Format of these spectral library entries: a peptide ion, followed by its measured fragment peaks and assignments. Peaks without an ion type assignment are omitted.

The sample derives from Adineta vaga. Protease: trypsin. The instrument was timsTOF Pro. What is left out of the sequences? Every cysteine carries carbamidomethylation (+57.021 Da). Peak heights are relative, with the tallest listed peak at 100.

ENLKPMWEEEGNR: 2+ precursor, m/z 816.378
244.093 2 b2
357.179 2 b3
467.261 1 b4-H2O
468.243 1 b4-NH3
485.273 2 b4
604.271 1 y5
733.312 1 y6
919.389 1 y7
1147.482 20 y9
1275.586 4 y10
1388.666 2 y11
1502.710 1 y12
1631.751 100 precursor
Confidence: 99%

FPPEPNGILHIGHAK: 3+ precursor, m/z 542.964
324.157 39 PPE internal
337.199 23 y3-H2O
355.210 29 y3
382.210 37 PNGI internal
412.233 51 y4
525.317 60 y5
592.279 31 PPEPNG internal
628.329 24 b12-NH3++
632.355 27 PNGILH internal
662.373 86 y6
705.362 46 b13++
775.463 54 y7
1156.667 100 y11
Confidence: 99%